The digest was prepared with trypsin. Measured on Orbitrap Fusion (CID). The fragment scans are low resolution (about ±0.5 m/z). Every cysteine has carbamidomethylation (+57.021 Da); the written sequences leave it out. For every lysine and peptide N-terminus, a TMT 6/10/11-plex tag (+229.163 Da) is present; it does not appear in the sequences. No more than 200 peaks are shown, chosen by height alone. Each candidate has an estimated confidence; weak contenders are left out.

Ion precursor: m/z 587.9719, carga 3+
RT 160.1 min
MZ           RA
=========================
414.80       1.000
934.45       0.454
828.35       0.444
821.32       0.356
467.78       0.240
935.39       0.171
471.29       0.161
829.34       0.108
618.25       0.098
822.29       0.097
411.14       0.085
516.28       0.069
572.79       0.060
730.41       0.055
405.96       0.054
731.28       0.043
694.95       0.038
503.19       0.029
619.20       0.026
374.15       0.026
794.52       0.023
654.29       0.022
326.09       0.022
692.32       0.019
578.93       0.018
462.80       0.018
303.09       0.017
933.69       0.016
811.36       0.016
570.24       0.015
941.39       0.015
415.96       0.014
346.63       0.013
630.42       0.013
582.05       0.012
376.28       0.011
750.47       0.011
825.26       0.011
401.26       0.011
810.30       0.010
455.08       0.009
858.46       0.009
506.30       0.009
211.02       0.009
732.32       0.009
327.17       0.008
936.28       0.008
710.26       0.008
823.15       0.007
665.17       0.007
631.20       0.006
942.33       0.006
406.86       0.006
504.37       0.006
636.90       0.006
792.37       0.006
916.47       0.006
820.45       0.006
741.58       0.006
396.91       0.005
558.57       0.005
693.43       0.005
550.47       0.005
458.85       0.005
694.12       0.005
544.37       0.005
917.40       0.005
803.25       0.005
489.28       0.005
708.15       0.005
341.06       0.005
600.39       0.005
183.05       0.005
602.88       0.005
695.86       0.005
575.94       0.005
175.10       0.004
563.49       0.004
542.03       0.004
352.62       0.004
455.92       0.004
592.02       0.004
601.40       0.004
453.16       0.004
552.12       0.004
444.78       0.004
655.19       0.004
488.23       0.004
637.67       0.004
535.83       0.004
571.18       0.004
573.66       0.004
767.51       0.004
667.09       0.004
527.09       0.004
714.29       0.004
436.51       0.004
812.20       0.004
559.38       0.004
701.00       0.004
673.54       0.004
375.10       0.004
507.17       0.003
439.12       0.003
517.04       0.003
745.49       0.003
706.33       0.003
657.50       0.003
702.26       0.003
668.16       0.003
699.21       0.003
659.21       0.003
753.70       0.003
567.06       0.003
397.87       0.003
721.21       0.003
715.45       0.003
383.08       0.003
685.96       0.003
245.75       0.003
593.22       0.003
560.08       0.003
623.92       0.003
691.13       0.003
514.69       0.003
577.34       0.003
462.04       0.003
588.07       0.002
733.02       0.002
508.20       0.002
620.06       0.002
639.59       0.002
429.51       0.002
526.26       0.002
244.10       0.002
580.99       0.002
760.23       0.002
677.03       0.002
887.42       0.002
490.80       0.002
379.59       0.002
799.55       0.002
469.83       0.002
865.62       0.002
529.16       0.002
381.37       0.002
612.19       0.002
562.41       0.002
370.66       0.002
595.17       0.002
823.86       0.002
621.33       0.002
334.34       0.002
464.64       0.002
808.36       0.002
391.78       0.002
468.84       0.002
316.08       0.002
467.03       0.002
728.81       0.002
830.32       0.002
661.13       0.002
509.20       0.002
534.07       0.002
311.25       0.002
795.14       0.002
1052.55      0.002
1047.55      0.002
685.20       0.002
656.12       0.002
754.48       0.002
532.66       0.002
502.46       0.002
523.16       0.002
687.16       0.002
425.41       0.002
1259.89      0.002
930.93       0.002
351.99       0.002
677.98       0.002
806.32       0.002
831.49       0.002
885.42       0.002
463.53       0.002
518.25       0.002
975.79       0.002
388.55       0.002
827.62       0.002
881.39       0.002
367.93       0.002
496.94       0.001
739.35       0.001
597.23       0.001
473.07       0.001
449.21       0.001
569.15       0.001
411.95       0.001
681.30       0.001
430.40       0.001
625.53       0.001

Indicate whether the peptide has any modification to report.
No, none to report.

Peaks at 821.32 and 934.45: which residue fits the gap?
The gap equals 113.13 and corresponds to leucine or isoleucine (L/I), which has a residue mass of 113.08.

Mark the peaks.
374.15: y3; 375.10: y3 iso1; 411.14: b4^2; 414.80: y7^2; 467.78: b5^2; 471.29: y8^2; 503.19: y4; 504.37: y4 iso1; 516.28: b6^2; 572.79: b7^2; 618.25: y5; 619.20: y5 iso1; 694.95: b9^2; 730.41: b10^2; 794.52: b11^2; 821.32: b4; 822.29: b4 iso1; 828.35: y7; 829.34: y7 iso1; 934.45: b5; 935.39: b5 iso1

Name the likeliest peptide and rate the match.
1. FEWELPLDEAQR - 0.99